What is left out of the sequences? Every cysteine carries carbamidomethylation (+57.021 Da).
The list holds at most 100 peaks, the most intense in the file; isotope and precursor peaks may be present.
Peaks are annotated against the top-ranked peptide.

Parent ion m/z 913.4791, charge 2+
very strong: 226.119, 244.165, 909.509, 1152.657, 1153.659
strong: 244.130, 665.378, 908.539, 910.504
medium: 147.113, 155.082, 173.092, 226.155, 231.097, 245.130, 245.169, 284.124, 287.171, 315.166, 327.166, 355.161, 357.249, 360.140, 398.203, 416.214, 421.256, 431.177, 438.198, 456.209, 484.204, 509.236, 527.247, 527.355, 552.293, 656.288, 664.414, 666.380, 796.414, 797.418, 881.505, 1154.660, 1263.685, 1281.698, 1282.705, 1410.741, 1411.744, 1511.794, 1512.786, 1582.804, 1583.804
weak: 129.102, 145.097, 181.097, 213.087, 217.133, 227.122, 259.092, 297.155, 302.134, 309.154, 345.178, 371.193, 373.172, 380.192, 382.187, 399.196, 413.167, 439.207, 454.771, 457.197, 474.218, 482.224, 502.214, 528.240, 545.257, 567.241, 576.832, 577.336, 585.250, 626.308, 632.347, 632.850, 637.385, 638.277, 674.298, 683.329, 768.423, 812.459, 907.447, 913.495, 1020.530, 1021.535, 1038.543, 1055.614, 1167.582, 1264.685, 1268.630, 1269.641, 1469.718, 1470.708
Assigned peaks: 244.165: y2, 1152.657: y10, 226.119: b3-H2O, 1153.659: y10 iso1, 908.539: y8, 244.130: b3, 665.378: internal PFHGLL, 527.247: b6-H2O, 155.082: b2-H2O, 527.355: y5, 315.166: b4, 173.092: b2, 664.414: y6, 552.293: internal PFHGL, 398.203: b5-H2O, 1154.660: y10 iso2, 656.288: b7-H2O, 1410.741: y12, 360.140: internal TEE, 231.097: internal TE, 1512.786: y13 iso1, 666.380: internal PFHGLL iso1, 1511.794: y13, 226.155: y2-H2O, 1411.744: y12 iso1, 284.124: internal ATE-H2O, 1583.804: b15 iso1, 357.249: y3, 1281.698: y11, 421.256: internal HGLL, 1582.804: b15, 1263.685: y11-H2O, 147.113: y1, 287.171: a4, 1282.705: y11 iso1, 416.214: b5, 245.130: internal PF, 431.177: internal ATEE, 245.169: y2 iso1, 545.257: b6, 626.308: internal PFPFH, 145.097: a2, 129.102: y1-H2O, 1264.685: y11-H2O iso1, 217.133: internal PF-CO, 259.092: internal EE, 302.134: internal ATE, 373.172: internal AATE, 576.832: y10 2+, 1055.614: y9, 674.298: b7, 632.347: y11-H2O 2+, 683.329: internal PFPFHG, 297.155: b4-H2O, 632.850: y11-H2O 2+ iso1, 345.178: internal TAAT, 1469.718: b14, 454.771: y8 2+, 439.207: internal PFHG, 577.336: y10 2+ iso1, 227.122: b3-H2O iso1, 382.187: internal PFH, 213.087: internal TE-H2O
Peptide candidates:
1) ATAATEEPFPFHGLLPK - 99%
Molecular formula: C86H128N20O24
Theoretical neutral mass: 1824.9410 Da
Precursor mass error: +1.4 ppm
Precursor neutral mass: 1824.944 Da
Stretches of unproven order: A1-T2, P10-F11, G13-L14

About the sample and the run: Experimental condition: run type: standard. The experiment used HCD for fragmentation. No biological sample was used; the peptides were synthesised.